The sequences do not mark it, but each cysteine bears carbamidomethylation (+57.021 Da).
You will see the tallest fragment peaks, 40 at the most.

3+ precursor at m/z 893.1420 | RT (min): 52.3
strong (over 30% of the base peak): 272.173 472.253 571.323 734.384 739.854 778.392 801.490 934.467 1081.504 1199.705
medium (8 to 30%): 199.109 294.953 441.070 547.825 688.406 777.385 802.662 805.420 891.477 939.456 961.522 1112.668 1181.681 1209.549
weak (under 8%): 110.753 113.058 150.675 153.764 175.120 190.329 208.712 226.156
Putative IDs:
1) KPSVLYLPLTSPTAQM(+15.99)EAYVAEPR: 0.99
Molecular formula: C121H193N29O37S
Calculated monoisotopic mass: 2676.3833 Da
Cleavages seen: 13 of 23
Protein match: NHS-like protein 2 (NHSL2, Q5HYW2)
Organism: Homo sapiens
Neutral mass: 2676.404 Da
Order not fixed by the main ion series: K1-P2, S3-Y6, P8-T10, P12-Q15, A21-E22
Fragment annotation:
ion	m/z
y2	272.17
b7	801.49
y13++	739.85
y9	1081.50
y8	934.47
y4	472.25
y5	571.32
y6	734.38
b11	1199.71
y7	805.42
b6	688.41
b10	1112.67
int PT	199.11
y1	175.12
b2	226.16

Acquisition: Origin (species): Homo sapiens. For digestion, trypsin was used. The spectra were recorded with HCD fragmentation.